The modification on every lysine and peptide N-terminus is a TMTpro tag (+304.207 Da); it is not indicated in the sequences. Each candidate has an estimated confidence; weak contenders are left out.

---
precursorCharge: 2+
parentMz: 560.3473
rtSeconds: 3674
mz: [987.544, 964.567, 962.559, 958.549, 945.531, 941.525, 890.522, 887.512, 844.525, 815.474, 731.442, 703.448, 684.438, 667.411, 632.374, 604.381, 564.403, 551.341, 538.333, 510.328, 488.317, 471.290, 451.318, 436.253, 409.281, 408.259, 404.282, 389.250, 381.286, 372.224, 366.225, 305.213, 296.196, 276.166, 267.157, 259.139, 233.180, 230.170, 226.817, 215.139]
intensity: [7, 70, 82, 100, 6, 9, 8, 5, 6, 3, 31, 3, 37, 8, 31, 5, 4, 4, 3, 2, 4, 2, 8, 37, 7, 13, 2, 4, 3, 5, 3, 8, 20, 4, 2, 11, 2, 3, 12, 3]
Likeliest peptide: MPVVITR
Estimated probability: 98%
PTMs: only the fixed ones | Molecular formula: C44[13C]7H91N11[15N]2O12S | Cleavages seen: 4 of 6 | Measured neutral mass: 1118.680 Da
Marked peaks: {"y2-NH3": 259.139, "y2": 276.166, "int(PVV)": 296.196, "whole tag": 305.213, "y3-NH3": 372.224, "y3": 389.250, "a1": 408.259, "int(PVVI)": 409.281, "b1": 436.253, "y4-NH3": 471.290, "y4": 488.317, "int(PVVIT)": 510.328, "precursor-H2O^2": 551.341, "a3": 604.381, "b3": 632.374, "y6-NH3": 667.411, "y6": 684.438, "a4": 703.448, "b4": 731.442, "b5": 844.525}

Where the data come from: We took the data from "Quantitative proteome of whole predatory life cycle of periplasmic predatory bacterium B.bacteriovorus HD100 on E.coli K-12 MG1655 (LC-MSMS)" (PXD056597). Sample from Bdellovibrio bacteriovorus HD100. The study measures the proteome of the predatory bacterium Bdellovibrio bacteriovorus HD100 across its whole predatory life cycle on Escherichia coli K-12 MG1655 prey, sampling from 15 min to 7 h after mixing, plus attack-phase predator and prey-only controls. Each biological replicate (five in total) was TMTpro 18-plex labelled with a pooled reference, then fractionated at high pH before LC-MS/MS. Cell pellets boiled in SDS/DTT, SP3 cleanup, trypsin digestion, TMTpro 18-plex labelling with pooled reference, high-pH reversed-phase prefractionation into 9 pools, nano-LC C18 DDA on Orbitrap with HCD. Conditions of this sample: strain: HD100 and K-12 MG1655; material: cell pellet; genotype: wild type; medium: Ca/HEPES buffer. Enzyme: trypsin. The spectra were recorded on Orbitrap Fusion Lumos.